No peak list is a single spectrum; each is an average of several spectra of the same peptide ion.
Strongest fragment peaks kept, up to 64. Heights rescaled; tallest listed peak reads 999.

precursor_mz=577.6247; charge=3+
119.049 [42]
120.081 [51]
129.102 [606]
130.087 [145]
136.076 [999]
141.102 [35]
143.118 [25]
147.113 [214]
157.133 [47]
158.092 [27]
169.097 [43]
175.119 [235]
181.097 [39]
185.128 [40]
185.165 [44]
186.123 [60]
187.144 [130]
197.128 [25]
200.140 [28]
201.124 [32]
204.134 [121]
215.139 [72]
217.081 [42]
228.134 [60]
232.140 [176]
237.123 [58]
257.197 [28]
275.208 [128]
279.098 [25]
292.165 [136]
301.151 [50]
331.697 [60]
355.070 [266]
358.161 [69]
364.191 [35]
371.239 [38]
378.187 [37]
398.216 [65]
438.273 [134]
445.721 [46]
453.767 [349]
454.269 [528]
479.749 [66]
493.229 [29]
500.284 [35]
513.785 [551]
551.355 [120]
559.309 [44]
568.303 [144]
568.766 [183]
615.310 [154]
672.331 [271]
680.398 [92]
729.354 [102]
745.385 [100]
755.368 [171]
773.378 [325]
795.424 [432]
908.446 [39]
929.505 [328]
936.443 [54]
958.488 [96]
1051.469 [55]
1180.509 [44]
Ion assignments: y1+ (147.113) | y2+ (275.208) | y3+ (438.273) | y4+ (551.355) | y5+ (680.398) | y6+ (795.424) | y6++ (398.216) | y7+ (958.488) | y7++ (479.749) | b2+ (215.139) | b3+ (371.239) | b3++ (186.123) | b4+ (500.284) | b5+ (615.310) | b6+ (672.331) | b7+ (773.378) | b8+ (936.443) | b9+ (1051.469) | b10+ (1180.509) | y1-H2O+ (129.102) | y1-NH3+ (130.087) | y2-H2O+ (257.197) | y5-H2O++ (331.697) | b2-H2O+ (197.128) | b7-H2O+ (755.368) | b7-H2O++ (378.187) | a2+ (187.144) | a7+ (745.385) | a8+ (908.446) | internal YN[+0.9840] (279.098) | internal YK (292.165) | internal N[+0.9840]EI (358.161) | imm(Y) (136.076)
Assignment: TLREN[+0.9840]GTYN[+0.9840]EIYKK (very high, 99%)
Calculated mass: 1729.8523 Da | Source protein: Glutamine-binding periplasmic protein (glnH, P0AEQ3) | Protein positions: 228-241

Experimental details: Sampled organism(s): Escherichia coli. The fragmentation method was HCD.